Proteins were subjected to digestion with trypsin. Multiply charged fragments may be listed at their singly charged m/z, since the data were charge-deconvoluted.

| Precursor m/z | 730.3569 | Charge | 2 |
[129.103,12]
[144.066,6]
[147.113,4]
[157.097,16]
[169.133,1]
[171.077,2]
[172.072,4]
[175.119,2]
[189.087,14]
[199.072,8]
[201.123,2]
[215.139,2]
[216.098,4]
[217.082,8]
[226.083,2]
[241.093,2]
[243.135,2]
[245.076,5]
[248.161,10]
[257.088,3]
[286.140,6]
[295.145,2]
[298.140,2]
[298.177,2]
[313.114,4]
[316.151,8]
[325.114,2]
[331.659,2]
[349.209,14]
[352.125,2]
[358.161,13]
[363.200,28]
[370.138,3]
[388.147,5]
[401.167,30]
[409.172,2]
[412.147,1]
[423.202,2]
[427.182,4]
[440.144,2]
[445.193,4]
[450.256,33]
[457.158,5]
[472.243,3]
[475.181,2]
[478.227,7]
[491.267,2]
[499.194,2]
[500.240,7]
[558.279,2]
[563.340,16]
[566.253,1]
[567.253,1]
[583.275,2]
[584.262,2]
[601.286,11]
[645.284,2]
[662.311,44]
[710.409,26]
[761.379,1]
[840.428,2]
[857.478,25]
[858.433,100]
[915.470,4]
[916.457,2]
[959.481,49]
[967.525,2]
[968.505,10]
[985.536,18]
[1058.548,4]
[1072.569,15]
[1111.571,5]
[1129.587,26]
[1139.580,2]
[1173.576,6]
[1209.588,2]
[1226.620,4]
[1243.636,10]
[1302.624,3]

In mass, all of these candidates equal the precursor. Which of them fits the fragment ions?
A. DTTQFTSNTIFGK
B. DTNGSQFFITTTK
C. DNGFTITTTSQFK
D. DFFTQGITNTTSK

B (DTNGSQFFITTTK). Per candidate, the matched b and y ions number 3 for A, 14 for B, 1 for C and 1 for D.

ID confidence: 0.99
Peak labels: 129.10 is y1-H2O, 147.11 is y1, 189.09 is a2, 199.07 is b2-H2O, 217.08 is b2, 248.16 is y2, 313.11 is b3-H2O, 349.21 is y3, 370.14 is b4-H2O, 388.15 is b4, 423.20 is int QFF, 450.26 is y4, 475.18 is b5, 563.34 is y5, 710.41 is y6, 857.48 is y7, 967.53 is y8-H2O, 968.51 is y8-NH3, 985.54 is y8, 1072.57 is y9, 1111.57 is y10-H2O, 1129.59 is y10, 1243.64 is y11